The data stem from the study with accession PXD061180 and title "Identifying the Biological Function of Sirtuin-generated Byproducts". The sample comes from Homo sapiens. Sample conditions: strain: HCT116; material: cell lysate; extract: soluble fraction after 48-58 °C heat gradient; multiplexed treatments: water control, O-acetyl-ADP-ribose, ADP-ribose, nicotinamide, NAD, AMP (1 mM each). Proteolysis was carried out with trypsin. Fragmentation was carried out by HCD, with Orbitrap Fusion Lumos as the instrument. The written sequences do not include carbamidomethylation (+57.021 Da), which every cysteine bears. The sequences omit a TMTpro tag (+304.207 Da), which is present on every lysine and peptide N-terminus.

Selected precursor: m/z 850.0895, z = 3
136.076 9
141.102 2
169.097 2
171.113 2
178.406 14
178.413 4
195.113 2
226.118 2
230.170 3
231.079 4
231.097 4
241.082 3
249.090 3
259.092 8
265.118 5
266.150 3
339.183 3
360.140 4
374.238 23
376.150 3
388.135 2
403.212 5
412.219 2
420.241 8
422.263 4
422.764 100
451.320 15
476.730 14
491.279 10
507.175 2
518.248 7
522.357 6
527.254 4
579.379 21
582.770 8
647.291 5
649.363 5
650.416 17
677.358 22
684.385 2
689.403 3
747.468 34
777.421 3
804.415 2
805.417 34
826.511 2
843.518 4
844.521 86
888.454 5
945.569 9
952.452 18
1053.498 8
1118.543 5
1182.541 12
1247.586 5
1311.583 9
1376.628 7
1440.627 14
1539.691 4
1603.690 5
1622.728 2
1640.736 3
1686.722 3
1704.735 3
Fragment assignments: y1 (451.32) | y2 (522.36) | y3 (579.38) | y4 (650.42) | y5 (747.47) | y5^2 (374.24) | y6 (844.52) | y6^2 (422.76) | y7 (945.57) | b1 (420.24) | b2 (491.28) | b3 (677.36) | b4 (805.42) | b5 (952.45) | b6 (1053.50) | b7 (1182.54) | b8 (1311.58) | b9 (1440.63) | b10 (1603.69) | b11 (1704.74) | b5-64 (888.45) | b7-64 (1118.54) | b8-64 (1247.59) | b9-64 (1376.63) | b10-64 (1539.69) | b11-64 (1640.74) | b11-18 (1686.72) | a3 (649.36) | a4 (777.42) | int PA-28 (141.10) | int PA (169.10) | int PP (195.11) | int PAG (226.12) | int M(+15.99)T-18 (231.08) | int TE (231.10) | int EE-18 (241.08) | int M(+15.99)T (249.09) | int EE (259.09) | int YT (265.12) | int PPA (266.15) | int TEE (360.14) | int EEE (388.14) | int M(+15.99)TEE (507.18) | immonium Y (136.08)
Top candidate: DAWQM(+15.99)TEEEYTPPAGAK, 0.99
PTMs: oxidation on M5 | Formula: C100[13C]14H172N22[15N]4O37S | Intensity explained: 85% | Bonds covered: 16 of 16 | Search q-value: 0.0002 | Source protein: Proteasome adapter and scaffold protein ECM29 (ECPAS, Q5VYK3) | Protein's organism: Homo sapiens | Measured neutral mass: 2547.247 Da